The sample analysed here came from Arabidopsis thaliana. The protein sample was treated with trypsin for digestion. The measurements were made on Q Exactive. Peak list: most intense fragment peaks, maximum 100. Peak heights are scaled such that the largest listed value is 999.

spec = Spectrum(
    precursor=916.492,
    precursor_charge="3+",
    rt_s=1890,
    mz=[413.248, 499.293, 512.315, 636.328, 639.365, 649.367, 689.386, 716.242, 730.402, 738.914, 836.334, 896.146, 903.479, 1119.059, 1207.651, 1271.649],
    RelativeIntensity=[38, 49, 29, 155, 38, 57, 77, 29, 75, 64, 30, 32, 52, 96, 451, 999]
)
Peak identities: 499.29: y5+, 903.48: y9+, 1271.65: y13+, 636.33: y13++, 413.25: b4+, 512.32: b5+ +V, 649.37: b6+ +H, 689.39: b13++, 738.91: b14++ +V, 1207.65: y13-CH4SO+, 730.40: b14-NH3++
Peptide: VLEAVHIASNKNTVPGDVSAM(+15.99)VPGGIR - strong
Modified residues: oxidation on M21; Calculated mass: 2746.4436 Da; Share of listed intensity explained: 90%; Observed mass: 2746.454 Da